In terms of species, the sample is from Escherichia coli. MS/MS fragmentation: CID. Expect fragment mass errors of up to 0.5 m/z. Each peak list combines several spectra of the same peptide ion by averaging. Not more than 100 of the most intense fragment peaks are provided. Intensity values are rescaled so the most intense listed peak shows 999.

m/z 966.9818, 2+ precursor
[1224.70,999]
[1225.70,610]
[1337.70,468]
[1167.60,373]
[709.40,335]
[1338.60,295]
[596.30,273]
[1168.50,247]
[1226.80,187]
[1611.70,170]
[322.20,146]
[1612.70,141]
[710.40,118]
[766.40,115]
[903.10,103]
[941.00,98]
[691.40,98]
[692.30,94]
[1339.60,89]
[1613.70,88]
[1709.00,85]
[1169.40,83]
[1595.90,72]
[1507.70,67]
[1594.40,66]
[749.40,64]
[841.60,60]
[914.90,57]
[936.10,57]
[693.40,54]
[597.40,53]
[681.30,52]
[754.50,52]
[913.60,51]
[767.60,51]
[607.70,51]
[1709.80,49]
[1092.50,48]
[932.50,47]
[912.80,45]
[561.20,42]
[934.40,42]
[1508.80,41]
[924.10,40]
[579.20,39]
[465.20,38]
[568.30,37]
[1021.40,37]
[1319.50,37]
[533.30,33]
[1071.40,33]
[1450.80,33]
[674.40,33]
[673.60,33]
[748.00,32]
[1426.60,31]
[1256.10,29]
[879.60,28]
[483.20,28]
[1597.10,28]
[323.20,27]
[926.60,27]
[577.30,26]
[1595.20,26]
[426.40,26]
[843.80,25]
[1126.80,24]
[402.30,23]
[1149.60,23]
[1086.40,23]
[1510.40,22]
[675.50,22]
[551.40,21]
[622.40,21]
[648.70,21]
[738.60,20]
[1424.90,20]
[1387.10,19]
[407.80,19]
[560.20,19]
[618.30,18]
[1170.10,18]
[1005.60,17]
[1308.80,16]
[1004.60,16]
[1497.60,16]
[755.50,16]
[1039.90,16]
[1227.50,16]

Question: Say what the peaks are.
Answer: 322.20: y(2), 465.20: b(5)-H2O, 483.20: b(5), 568.30: a(6), 579.20: b(6)-NH3, 596.30: b(6), 597.40: b(6) M+1, 681.30: a(7), 691.40: b(7)-H2O, 709.40: b(7), 710.40: b(7) M+1, 749.40: b(8)-NH3, 766.40: b(8), 767.60: b(8) M+1, 932.50: b(10)-H2O, 1021.40: b(11), 1092.50: b(12), 1149.60: y(11)-H2O, 1167.60: y(11), 1168.50: y(11) M+1, 1224.70: y(12), 1225.70: y(12) M+1, 1337.70: y(13), 1338.60: y(13) M+1, 1450.80: y(14), 1611.70: b(17), 1612.70: b(17) M+1, 1709.00: y(17), 1709.80: y(17) M+1

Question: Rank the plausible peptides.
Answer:
  SHNSGIIGPSAASFVADFR: secure

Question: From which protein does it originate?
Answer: HTH-type transcriptional repressor CsqR (csqR, P32144), residues 151 to 169.

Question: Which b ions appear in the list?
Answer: b5, b6, b7, b8, b11, b12 and b17.